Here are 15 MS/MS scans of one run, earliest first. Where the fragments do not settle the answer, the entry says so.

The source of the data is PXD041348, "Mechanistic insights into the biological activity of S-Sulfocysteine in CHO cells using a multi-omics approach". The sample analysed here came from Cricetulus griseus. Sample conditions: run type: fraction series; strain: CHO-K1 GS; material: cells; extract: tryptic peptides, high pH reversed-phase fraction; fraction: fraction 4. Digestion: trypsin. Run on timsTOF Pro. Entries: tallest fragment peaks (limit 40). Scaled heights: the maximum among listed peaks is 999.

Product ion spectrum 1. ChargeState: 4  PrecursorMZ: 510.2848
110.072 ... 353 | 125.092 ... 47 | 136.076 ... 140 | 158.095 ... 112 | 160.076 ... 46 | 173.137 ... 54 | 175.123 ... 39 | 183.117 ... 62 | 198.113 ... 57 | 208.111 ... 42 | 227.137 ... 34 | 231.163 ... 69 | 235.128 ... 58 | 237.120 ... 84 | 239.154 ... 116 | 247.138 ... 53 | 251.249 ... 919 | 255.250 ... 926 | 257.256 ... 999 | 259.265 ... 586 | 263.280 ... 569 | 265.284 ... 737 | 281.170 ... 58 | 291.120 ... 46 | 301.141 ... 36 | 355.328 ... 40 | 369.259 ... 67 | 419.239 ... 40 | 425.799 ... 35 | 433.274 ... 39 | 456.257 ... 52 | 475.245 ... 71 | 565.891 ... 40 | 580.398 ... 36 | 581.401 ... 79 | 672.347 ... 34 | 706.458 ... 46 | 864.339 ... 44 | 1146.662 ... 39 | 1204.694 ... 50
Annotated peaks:
475.245,y_3 +HYR
864.339,y_6 +C[+57.0215]ND
369.259,b_1++ +[+304.2071]-K[+304.2071]
425.799,b_2++ +I
158.095,y_1-NH3
110.072,imm H
136.076,imm Y
Best candidate: [+304.2071]-K[+304.2071]INPLC[+57.0215]NDHYR
Probability: 90%
Not ruled out: -
Chemical formula: C77[13C]14H146N22[15N]4O24S; Matched intensity: 12%; Backbone bonds with an ion: 4 of 10; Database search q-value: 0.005

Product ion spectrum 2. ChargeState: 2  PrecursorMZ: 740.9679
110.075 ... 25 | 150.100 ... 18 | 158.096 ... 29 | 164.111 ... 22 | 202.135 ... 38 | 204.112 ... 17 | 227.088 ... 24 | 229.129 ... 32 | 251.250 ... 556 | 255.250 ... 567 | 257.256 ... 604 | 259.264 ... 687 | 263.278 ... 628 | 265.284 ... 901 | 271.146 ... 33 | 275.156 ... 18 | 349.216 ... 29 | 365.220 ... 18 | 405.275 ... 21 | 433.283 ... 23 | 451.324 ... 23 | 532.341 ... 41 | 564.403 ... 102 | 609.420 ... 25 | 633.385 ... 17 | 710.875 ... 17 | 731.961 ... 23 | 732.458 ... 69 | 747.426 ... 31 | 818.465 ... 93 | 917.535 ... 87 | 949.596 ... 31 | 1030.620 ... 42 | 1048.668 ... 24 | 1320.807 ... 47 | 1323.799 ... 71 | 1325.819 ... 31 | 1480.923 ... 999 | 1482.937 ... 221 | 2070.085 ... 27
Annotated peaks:
451.324,y_1 +K[+304.2071]
564.403,y_2 +L
949.596,y_6
1048.668,y_7 +V
532.341,b_2 +[+304.2071]-QV
633.385,b_3 +T
747.426,b_4 +N
818.465,b_5 +A
917.535,b_6 +V
1030.620,b_7 +L
405.275,a_1
731.961,prec-H2O++
732.458,prec-NH3++
1480.923,prec
Best candidate: [+304.2071]-QVTNAVLK[+304.2071]
Probability: 90%
Not ruled out: -
Chemical formula: C54[13C]14H119N13[15N]4O18; Matched intensity: 25%; Backbone bonds with an ion: 7 of 7; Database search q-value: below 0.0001

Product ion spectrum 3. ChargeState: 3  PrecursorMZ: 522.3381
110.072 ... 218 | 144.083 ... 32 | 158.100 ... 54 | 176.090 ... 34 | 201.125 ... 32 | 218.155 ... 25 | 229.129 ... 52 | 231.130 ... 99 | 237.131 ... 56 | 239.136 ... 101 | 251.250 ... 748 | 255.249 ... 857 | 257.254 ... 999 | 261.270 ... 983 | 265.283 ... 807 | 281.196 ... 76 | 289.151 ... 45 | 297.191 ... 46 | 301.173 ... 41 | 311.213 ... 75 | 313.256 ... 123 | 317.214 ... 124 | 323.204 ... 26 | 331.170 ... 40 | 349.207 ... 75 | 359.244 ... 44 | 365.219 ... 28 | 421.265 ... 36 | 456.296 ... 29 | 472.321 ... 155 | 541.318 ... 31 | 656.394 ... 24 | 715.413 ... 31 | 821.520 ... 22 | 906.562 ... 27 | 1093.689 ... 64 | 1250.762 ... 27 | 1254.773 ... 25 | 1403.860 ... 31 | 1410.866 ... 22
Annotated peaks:
359.244,y_3 +AIR
472.321,y_4 +L
715.413,y_6 +QD
1093.689,b_4
349.207,y_6-H2O++
Best candidate: [+304.2071]-K[+304.2071]IQDLAIR
Probability: 90%
Not ruled out: -
Chemical formula: C58[13C]14H127N15[15N]4O18; Matched intensity: 6%; Backbone bonds with an ion: 3 of 7; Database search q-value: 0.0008

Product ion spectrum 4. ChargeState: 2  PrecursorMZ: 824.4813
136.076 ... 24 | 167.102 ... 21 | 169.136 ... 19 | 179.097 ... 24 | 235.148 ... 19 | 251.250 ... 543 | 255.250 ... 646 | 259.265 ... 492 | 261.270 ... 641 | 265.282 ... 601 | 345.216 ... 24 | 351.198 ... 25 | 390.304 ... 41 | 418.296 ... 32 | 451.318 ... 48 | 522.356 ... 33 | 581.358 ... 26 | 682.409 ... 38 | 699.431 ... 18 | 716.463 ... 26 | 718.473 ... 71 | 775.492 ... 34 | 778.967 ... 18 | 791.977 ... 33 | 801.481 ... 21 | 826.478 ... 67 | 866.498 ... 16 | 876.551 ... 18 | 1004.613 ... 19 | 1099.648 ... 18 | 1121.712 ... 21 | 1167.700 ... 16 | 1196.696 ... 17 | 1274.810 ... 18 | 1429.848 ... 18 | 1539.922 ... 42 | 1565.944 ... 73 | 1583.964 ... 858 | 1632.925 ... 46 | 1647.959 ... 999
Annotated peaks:
451.318,y_1 +K[+304.2071]
522.356,y_2 +A
718.473,y_4 +PV
418.296,b_1 +[+304.2071]-L
581.358,b_2 +Y
682.409,b_3 +T
390.304,a_1
1647.959,prec
136.076,imm Y
Best candidate: [+304.2071]-LYTTM[+15.9949]PVAK[+304.2071]
Probability: 90%
Not ruled out: -
Chemical formula: C63[13C]14H128N12[15N]4O20S; Matched intensity: 23%; Backbone bonds with an ion: 6 of 8; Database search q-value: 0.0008

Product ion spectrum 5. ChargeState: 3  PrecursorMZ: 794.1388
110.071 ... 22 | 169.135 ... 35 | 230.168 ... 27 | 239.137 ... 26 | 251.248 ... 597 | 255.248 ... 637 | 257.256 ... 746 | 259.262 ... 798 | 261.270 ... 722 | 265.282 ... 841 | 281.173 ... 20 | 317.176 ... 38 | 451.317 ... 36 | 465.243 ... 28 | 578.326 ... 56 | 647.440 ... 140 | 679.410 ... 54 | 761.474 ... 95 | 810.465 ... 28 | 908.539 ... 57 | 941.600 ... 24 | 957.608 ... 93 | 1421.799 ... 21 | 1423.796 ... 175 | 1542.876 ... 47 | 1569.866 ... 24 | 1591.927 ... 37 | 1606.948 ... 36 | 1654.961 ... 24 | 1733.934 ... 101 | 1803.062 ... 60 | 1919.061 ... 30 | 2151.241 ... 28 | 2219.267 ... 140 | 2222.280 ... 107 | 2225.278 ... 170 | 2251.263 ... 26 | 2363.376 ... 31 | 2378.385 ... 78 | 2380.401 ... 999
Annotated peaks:
451.317,y_1 +K[+304.2071]
647.440,y_3 +PV
761.474,y_4 +N
957.608,y_6 +PV
1606.948,y_9 +C[+57.0215]GK[+304.2071]
1803.062,y_11 +PV
465.243,b_1 +[+304.2071]-C[+57.0215]
578.326,b_2 +L
1423.796,b_7
810.465,b_9++ +PV
1733.934,b_10 +N
2380.401,prec
Best candidate: [+304.2071]-C[+57.0215]LPVC[+57.0215]GK[+304.2071]PVNPVK[+304.2071]
Probability: 90%
Not ruled out: -
Chemical formula: C88[13C]21H185N21[15N]6O26S2; Matched intensity: 25%; Backbone bonds with an ion: 7 of 12; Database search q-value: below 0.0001

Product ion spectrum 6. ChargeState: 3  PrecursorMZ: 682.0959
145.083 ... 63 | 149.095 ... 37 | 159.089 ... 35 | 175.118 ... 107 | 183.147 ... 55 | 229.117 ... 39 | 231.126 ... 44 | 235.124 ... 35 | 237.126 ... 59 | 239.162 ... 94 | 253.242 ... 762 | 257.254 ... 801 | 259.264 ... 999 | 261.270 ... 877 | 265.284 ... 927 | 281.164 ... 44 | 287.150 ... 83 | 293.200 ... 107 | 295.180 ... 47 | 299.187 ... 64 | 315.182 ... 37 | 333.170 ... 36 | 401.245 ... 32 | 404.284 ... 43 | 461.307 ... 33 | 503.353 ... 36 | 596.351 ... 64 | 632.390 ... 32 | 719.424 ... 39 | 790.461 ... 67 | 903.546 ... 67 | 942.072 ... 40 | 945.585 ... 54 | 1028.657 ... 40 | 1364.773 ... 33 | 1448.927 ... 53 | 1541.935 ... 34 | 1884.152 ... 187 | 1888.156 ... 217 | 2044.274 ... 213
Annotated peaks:
175.118,y_1 +R
596.351,y_5
1028.657,y_6 +K[+304.2071]
1541.935,y_11
404.284,b_1 +[+304.2071]-V
503.353,b_2 +V
632.390,b_3 +E
719.424,b_4 +S
790.461,b_5 +A
903.546,b_6 +L
1448.927,b_8 +IK[+304.2071]
2044.274,prec
Best candidate: [+304.2071]-VVESALIK[+304.2071]PINPR
Probability: 90%
Not ruled out: -
Chemical formula: C81[13C]14H164N20[15N]4O24; Matched intensity: 12%; Backbone bonds with an ion: 9 of 12; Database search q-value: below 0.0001

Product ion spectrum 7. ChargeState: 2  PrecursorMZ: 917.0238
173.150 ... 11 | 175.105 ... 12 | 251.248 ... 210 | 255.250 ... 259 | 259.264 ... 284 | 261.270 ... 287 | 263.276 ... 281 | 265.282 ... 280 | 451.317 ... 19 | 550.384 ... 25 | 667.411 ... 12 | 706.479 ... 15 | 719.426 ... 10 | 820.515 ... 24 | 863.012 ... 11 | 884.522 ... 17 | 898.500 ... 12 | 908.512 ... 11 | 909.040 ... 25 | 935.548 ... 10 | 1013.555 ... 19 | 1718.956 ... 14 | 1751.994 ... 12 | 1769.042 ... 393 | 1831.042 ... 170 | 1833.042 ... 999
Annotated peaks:
451.317,y_1 +K[+304.2071]
550.384,y_2 +V
706.479,y_4 +GV
820.515,y_5 +N
935.548,y_6 +D
898.500,b_5
908.512,prec-NH3++
1833.042,prec
Best candidate: [+304.2071]-FSM[+15.9949]VIDNGVVK[+304.2071]
Probability: 90%
Not ruled out: -
Chemical formula: C70[13C]14H139N15[15N]4O23S; Matched intensity: 33%; Backbone bonds with an ion: 5 of 10; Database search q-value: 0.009

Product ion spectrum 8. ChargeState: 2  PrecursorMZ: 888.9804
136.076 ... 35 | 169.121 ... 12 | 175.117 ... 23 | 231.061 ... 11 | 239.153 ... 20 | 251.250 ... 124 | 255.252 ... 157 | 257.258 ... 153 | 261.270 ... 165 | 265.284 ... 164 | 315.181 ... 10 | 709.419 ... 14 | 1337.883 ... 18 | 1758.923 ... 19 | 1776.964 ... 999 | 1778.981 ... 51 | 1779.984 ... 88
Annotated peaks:
175.117,y_1 +R
709.419,b_3 +[+304.2071]-QIY
1776.964,prec
136.076,imm Y
Best candidate: [+304.2071]-QIYQTYGFLPSR
Probability: 60%
Not ruled out: something unlisted (40%)

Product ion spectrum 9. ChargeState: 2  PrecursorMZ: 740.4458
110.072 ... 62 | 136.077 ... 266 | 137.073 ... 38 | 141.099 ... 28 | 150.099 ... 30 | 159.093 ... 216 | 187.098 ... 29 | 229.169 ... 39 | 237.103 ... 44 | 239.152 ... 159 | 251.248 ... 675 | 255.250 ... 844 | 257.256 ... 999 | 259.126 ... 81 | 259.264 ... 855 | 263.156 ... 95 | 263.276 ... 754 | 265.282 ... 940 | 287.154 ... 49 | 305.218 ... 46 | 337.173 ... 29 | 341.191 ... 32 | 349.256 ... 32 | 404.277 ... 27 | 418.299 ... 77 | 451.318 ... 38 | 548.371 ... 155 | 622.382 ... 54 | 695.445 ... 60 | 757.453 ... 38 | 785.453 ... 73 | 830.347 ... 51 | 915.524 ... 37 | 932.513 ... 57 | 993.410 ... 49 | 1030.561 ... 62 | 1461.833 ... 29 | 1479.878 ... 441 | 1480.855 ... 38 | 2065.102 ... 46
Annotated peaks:
451.318,y_1 +K[+304.2071]
548.371,y_2 +P
695.445,y_3 +F
915.524,y_5 +GY
418.299,b_1 +[+304.2071]-I
622.382,b_3 +FG
785.453,b_4 +Y
932.513,b_5 +F
757.453,a_4
1479.878,prec
136.077,imm Y
Best candidate: [+304.2071]-IFGYFPK[+304.2071]
Probability: 90%
Not ruled out: -
Chemical formula: C62[13C]14H112N10[15N]4O15; Matched intensity: 17%; Backbone bonds with an ion: 6 of 6; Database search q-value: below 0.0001

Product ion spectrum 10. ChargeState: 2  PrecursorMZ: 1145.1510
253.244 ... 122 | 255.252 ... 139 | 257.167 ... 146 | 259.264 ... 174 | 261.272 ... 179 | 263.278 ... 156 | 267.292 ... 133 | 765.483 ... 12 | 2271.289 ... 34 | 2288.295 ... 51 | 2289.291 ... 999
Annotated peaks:
765.483,y_4
2289.291,prec
Best candidate: [+304.2071]-LGGAVLSFSEATSSVQK[+304.2071]
Probability: 60%
Not ruled out: something unlisted (40%)

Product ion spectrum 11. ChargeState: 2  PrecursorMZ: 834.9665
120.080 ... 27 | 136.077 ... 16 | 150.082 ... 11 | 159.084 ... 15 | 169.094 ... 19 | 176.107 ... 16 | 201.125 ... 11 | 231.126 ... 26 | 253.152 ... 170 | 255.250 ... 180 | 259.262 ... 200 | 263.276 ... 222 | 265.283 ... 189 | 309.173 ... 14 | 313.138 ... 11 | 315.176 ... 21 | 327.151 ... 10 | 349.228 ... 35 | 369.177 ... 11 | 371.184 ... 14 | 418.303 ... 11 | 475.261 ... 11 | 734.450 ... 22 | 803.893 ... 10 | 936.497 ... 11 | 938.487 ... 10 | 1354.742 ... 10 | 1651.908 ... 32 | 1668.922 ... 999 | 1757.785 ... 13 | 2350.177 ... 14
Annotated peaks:
475.261,y_5
936.497,y_9
418.303,b_1 +[+304.2071]-L
1668.922,prec
120.080,imm F
Best candidate: [+304.2071]-LLSDLSNFTGAAR
Probability: 90%
Not ruled out: -
Chemical formula: C67[13C]7H122N18[15N]2O23; Matched intensity: 45%; Backbone bonds with an ion: 3 of 12; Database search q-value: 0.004

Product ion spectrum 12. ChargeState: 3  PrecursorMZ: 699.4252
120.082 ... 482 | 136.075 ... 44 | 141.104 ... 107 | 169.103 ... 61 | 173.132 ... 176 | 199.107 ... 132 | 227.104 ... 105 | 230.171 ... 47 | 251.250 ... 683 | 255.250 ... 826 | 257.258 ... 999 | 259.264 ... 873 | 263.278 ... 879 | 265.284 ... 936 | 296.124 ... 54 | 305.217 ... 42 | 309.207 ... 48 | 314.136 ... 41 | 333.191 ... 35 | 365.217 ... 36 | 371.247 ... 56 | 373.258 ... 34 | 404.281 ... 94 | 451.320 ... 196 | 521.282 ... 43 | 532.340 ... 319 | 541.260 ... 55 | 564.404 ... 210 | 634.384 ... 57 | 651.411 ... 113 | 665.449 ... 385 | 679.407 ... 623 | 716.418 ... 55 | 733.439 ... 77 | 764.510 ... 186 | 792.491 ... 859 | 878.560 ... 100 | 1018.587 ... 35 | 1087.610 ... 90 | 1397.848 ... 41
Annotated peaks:
451.320,y_1 +K[+304.2071]
564.404,y_2 +L
665.449,y_3 +T
764.510,y_4 +V
878.560,y_5 +N
404.281,b_1 +[+304.2071]-V
532.340,b_2 +Q
679.407,b_3 +F
792.491,b_4 +L
1018.587,b_6 +PE
1087.610,b_7-H2O
651.411,a_3
296.124,int(PES-H2O)
314.136,int(PES)
541.260,int(PESIN)
120.082,imm F
Best candidate: [+304.2071]-VQFLPESINVTLK[+304.2071]
Probability: 99%
Not ruled out: -
Chemical formula: C85[13C]14H164N18[15N]4O26; Matched intensity: 38%; Backbone bonds with an ion: 10 of 12; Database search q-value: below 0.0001

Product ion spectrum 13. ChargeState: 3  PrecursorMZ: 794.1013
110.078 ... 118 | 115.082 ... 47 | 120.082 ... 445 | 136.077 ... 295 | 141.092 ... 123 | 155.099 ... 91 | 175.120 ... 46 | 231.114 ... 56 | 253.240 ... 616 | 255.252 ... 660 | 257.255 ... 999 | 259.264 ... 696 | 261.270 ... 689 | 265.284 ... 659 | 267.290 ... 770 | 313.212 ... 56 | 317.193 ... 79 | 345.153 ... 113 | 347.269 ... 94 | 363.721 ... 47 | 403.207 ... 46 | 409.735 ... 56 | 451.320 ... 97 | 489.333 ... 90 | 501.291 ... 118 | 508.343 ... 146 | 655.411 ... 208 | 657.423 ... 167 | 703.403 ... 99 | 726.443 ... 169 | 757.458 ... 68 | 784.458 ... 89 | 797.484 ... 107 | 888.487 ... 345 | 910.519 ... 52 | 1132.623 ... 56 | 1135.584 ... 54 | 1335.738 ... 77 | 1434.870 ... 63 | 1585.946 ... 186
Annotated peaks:
451.320,y_1 +K[+304.2071]
508.343,y_2 +G
655.411,y_3 +F
784.458,y_4 +E
1135.584,y_7 +STY
489.333,b_2 +[+304.2071]-IA
657.423,b_4 +PA
888.487,b_6 +C[+57.0215]A
1132.623,b_8 +IM
120.082,imm F
136.077,imm Y
Best candidate: [+304.2071]-IAPAC[+57.0215]AIMISTYEFGK[+304.2071]
Probability: 99%
Not ruled out: -
Chemical formula: C96[13C]14H176N20[15N]4O29S2; Matched intensity: 22%; Backbone bonds with an ion: 9 of 15; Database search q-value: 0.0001

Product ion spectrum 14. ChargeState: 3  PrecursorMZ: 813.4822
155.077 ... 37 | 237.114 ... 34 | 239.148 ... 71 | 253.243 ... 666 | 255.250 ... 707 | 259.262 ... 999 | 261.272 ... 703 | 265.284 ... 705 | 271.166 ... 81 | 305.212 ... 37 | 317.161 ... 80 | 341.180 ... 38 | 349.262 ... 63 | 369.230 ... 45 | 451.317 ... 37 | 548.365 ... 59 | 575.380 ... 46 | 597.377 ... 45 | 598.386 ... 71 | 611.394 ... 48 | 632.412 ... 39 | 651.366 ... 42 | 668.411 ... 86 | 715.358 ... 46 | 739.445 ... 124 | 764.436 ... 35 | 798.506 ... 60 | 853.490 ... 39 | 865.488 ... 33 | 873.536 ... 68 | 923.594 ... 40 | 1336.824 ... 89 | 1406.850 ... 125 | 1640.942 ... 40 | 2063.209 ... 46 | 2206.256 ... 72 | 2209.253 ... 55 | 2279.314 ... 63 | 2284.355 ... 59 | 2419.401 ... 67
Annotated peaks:
451.317,y_1 +K[+304.2071]
598.386,y_2 +F
798.506,y_4 +SI
923.594,b_3 +[+304.2071]-K[+304.2071]AD
575.380,b_5++ +II
668.411,b_7++ +AD
1406.850,b_8 +A
739.445,b_9++ +A
1640.942,b_10 +Y
305.212,cleaved tag
Best candidate: [+304.2071]-K[+304.2071]ADIIADAAYSIFK[+304.2071]
Probability: 90%
Not ruled out: -
Chemical formula: C95[13C]21H187N19[15N]6O30; Matched intensity: 11%; Backbone bonds with an ion: 8 of 13; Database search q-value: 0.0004

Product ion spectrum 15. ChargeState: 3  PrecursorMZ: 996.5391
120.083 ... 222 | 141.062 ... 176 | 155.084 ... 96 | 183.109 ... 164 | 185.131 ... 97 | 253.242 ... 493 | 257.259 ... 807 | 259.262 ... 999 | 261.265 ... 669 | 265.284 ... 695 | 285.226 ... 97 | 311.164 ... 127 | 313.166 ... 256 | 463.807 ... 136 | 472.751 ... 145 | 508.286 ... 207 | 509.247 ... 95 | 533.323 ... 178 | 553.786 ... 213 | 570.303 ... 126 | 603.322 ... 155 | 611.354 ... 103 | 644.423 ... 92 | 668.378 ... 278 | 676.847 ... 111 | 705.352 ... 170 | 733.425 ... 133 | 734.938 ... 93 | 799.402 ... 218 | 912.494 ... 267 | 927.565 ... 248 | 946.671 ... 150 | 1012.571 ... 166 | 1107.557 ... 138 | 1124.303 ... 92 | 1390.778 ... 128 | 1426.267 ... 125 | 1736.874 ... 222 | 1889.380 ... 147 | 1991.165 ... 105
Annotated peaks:
611.354,y_2 +C[+57.0215]K[+304.2071]
668.378,y_3 +G
799.402,y_4 +M
912.494,y_5 +I
733.425,y_12++
533.323,b_2 +[+304.2071]-VE
120.083,imm F
Best candidate: [+304.2071]-VEPGSTC[+57.0215]AVFGLGGVGLAVIMGC[+57.0215]K[+304.2071]
Probability: 90%
Not ruled out: -
Chemical formula: C119[13C]14H221N29[15N]4O37S3; Matched intensity: 15%; Backbone bonds with an ion: 6 of 23; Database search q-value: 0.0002